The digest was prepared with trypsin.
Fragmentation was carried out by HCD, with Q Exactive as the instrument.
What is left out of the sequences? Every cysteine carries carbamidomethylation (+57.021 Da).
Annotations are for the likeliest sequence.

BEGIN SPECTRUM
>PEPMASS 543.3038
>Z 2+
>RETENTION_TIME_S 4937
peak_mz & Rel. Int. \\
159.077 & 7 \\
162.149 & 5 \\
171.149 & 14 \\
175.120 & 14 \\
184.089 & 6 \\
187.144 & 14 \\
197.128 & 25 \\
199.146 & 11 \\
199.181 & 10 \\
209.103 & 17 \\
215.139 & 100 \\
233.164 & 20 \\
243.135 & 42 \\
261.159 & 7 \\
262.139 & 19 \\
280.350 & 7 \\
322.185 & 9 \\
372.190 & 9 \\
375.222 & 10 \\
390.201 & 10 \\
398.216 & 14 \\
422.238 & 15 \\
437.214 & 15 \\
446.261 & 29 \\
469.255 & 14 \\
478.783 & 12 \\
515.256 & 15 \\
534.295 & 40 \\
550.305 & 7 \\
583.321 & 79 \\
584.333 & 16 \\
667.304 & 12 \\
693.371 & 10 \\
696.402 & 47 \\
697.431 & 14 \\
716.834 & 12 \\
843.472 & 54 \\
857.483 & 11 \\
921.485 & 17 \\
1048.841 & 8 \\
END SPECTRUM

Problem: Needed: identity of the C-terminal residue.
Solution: Lysine (K).

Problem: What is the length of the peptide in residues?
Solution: A total of 9 residues.

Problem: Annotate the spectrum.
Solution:
262.139  y2 +DK
375.222  y3 +L
446.261  y4 +A
583.321  y5 +H
696.402  y6 +I
843.472  y7 +F
422.238  y7^2+
478.783  y8^2+ +L
243.135  b2 +EL
390.201  b3 +F
372.190  b3-H2O
693.371  b6-H2O
921.485  b8-H2O
215.139  a2
534.295  p-H2O^2+
209.103  internal HA
233.164  internal LF-CO
261.159  internal LF
322.185  internal IHA
398.216  internal FIH
437.214  internal HALD
469.255  internal FIHA

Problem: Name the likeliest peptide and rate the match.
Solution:
1. ELFIHALDK: near certain, 99%

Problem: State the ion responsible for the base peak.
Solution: For m/z 215.139, the assignment is a2: the first 2 residues (EL), charge 1+, minus CO.

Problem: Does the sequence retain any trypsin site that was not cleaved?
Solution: There are none.

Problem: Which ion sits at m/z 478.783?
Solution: The peak at m/z 478.783 comes from y8^2+, that is, the last 8 residues (LFIHALDK), charge 2+.